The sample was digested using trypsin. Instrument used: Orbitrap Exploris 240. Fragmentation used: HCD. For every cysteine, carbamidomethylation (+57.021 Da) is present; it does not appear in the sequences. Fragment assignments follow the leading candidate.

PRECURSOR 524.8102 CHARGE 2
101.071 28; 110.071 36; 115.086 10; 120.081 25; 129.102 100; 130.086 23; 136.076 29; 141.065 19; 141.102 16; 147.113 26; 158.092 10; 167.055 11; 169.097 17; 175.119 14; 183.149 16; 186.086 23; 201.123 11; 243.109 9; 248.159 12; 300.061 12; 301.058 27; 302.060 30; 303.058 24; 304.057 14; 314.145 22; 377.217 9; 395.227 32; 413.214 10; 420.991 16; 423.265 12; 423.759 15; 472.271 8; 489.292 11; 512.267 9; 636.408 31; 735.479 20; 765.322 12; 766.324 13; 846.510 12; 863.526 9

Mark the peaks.
101.071 immonium Q | 120.081 immonium F | 129.102 y1-H2O | 130.086 y1-NH3 | 147.113 y1 | 158.092 a2 | 186.086 b2 | 248.159 y2 | 314.145 b3 | 377.217 y3-H2O | 395.227 y3 | 413.214 b4 | 423.265 y7-H2O^2 | 423.759 y7-NH3^2 | 489.292 y8^2 | 636.408 y5 | 735.479 y6 | 846.510 y7-NH3 | 863.526 y7

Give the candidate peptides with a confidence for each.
{"ANQVLKFTK": "99%"}

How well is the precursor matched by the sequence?
Computed m/z 524.8111, giving -1.7 ppm error.

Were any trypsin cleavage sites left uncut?
1; cleavage was missed after K6.

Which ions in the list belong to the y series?
y1, y2, y3, y5, y6, y7 and y8.

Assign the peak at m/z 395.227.
Assignment for m/z 395.227: y3, i.e. the last 3 residues (FTK), charge 1+.